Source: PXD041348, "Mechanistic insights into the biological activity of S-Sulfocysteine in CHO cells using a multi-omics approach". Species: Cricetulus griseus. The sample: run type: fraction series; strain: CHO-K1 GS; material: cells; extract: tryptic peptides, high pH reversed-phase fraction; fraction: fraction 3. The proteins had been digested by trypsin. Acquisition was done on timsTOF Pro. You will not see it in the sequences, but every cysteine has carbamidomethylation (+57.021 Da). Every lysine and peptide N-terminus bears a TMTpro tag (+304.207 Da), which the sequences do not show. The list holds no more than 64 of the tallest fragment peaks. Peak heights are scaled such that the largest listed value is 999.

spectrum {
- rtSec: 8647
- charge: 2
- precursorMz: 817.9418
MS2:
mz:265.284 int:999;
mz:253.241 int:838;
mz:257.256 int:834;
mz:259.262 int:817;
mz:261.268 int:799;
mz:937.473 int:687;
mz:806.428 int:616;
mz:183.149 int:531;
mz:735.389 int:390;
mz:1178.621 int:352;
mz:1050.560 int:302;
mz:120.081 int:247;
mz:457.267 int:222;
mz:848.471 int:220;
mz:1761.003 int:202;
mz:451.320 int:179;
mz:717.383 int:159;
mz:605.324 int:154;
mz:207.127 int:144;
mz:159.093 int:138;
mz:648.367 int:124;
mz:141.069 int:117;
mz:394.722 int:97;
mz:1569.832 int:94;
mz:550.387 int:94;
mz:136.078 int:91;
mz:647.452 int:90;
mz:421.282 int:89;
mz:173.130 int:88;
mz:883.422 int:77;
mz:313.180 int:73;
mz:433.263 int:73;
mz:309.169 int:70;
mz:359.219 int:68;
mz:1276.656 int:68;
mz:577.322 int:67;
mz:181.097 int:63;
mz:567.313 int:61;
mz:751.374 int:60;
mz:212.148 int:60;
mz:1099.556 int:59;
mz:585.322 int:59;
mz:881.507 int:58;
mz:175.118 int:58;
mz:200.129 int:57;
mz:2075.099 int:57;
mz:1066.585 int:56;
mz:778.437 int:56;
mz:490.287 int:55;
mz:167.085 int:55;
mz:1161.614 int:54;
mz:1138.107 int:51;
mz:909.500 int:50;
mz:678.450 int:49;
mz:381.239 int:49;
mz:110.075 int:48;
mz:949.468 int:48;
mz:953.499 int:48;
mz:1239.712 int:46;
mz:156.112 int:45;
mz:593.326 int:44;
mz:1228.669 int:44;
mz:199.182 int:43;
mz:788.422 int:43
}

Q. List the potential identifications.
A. AGGSASAMLQPLLD (0.99)

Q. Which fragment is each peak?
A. 457.267 (y4), 490.287 (b3), 567.313 (y5-18), 577.322 (b4), 585.322 (y5), 648.367 (b5), 717.383 (b6-18), 735.389 (b6), 778.437 (a7), 788.422 (b7-18), 806.428 (b7), 937.473 (b8), 1050.560 (b9), 1178.621 (b10)

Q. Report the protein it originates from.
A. Proteasome subunit beta (Psmb1, A0A8C2LRC0), residues 164 to 177 (other genes whose proteins hold it: 1).